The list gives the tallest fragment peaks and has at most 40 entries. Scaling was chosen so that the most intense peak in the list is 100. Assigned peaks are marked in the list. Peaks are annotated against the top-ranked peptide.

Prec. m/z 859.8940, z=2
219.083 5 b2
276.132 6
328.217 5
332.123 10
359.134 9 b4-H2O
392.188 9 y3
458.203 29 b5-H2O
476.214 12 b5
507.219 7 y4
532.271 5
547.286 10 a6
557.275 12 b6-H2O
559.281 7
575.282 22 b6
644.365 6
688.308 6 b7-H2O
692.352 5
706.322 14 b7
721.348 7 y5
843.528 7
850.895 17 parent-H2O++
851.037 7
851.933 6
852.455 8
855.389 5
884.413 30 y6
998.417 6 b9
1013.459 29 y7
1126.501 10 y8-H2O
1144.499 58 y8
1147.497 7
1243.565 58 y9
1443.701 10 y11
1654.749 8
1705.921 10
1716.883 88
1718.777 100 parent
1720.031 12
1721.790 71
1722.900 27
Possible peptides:
- SMGTVVMEYK(+86.04)DNMK (confidence 90%)
Modifications: hydroxyisobutyrylation on K10
Elemental formula: C72H119N17O25S3
Calculated mass: 1717.7725 Da
Mass error: +0.5 ppm
Cleavages seen: 9 of 13
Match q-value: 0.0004
Termini: one end was not made by the enzyme
Stretches of unproven order: S1-M2, T4-V5, N12-K14

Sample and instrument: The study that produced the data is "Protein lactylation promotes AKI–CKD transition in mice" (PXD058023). Biological source: Mus musculus. Experimental condition: material: kidney. The proteins underwent trypsin digestion. The peptides were measured on timsTOF Pro. Multiply charged fragments may be listed at their singly charged m/z, since the data were charge-deconvoluted.